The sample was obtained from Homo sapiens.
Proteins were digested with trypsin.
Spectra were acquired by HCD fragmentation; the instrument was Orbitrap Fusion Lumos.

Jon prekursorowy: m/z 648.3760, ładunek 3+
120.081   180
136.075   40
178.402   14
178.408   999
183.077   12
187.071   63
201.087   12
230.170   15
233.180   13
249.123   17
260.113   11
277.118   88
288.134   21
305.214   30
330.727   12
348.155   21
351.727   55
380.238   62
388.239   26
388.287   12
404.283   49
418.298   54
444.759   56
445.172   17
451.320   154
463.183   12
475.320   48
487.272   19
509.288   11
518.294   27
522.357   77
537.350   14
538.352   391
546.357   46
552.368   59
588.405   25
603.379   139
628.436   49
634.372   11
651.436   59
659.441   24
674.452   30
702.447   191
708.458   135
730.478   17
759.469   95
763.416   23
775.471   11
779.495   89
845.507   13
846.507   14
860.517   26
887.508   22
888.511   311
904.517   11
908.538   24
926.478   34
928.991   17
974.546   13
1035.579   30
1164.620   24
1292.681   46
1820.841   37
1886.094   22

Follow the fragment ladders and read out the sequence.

Precursor: m/z 648.3760; charge: 3+; neutral mass: 1942.106 Da.

We read the y series from the C-terminus, starting from water plus a proton (19.018):
y1 451.320: +432.302 = K(+304.21)
y2 538.352: +87.032 = S
y3 651.436: +113.084 = L/I
y4 708.458: +57.022 = G
y5 779.495: +71.037 = A
y6 908.538: +129.043 = E
What is left from the last y ion to MH+: 1034.58 = an unassigned stretch

Reading the b ions from the N-terminus, with a proton (1.007) as the start:
b1 404.283: +403.276 = V with the terminal +304.21
b2 475.320: +71.037 = A
b3 546.357: +71.037 = A
b4 603.379: +57.022 = G
b5 702.447: +99.068 = V
b6 759.469: +57.022 = G
b7 888.511: +129.042 = E
b8 1035.579: +147.068 = F
b9 1164.620: +129.041 = E
b 1292.681: +128.061 = a gap that could be Q, or A + G
MH+ less water exceeds the last b ion by 632.42, corresponding to an unassigned stretch

So the match is [+304.2071]-VAAGVGEFEAGISK[+304.2071], and its mass works out to 1942.102 Da. Note that the steps do not separate L from I.

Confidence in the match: secure
Labelled peaks:
- imm. F, 120.081
- int EA-H2O, 183.077
- int GE, 187.071
- int EA, 201.087
- int EF-CO, 249.123
- int EF, 277.118
- tag ion, 305.214
- int FEA, 348.155
- b(1), 404.283
- y(1), 451.320
- int GEFE, 463.183
- b(2), 475.320
- y(2), 538.352
- b(3), 546.357
- b(4), 603.379
- y(3), 651.436
- a(5), 674.452
- b(5), 702.447
- y(4), 708.458
- b(6), 759.469
- y(5), 779.495
- a(7), 860.517
- b(7), 888.511
- y(6), 908.538
- b(8), 1035.579
- b(9), 1164.620
- b(11), 1292.681